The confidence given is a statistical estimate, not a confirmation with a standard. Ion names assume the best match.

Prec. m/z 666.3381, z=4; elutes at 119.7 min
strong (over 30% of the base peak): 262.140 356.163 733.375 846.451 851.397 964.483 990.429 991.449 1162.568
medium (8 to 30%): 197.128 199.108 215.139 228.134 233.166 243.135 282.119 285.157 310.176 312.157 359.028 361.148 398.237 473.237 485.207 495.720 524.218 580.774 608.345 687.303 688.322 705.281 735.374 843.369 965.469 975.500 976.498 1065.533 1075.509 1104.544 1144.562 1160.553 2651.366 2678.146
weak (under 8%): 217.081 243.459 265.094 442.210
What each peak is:
| m/z | ion |
|---|---|
| 310.18 | y2 +YK |
| 473.24 | y3 +Y |
| 688.32 | y5 +NT |
| 851.40 | y6 +Y |
| 964.48 | y7 +I |
| 1065.53 | y8 +T |
| 1162.57 | y9 +P |
| 282.12 | b2 +[+57.0215]-SH |
| 524.22 | b4 +NQ |
| 990.43 | b8 |
| 495.72 | b8++ |
| 1160.55 | b10 +IG |
| 580.77 | b10++ |
| 1144.56 | y9-H2O |
| 843.37 | b7-H2O |
| 197.13 | internal TI-H2O |
| 199.11 | internal PT |
| 215.14 | internal TI |
| 228.13 | internal VQ |
| 243.14 | internal IE |
| 285.16 | internal GVQ |
| 398.24 | internal IGVQ |
Peptide: [+57.0215]-SHNQHSIEIGVQIPTIYNTYYK
ID confidence: 40%
Other possibilities: SH[+57.0215]NQHSIEIGVQIPTIYNTYYK (prob. 35%)
The doubt is over which residue is modified.
Measured neutral mass: 2661.323 Da

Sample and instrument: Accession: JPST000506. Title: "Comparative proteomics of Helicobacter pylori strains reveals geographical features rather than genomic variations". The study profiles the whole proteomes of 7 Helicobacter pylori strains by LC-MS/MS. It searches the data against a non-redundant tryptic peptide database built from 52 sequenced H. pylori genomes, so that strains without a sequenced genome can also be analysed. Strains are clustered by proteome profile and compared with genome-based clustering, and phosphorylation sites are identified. Conditions of this sample: organism: Helicobacter pylori. Peptides were produced with trypsin as the protease.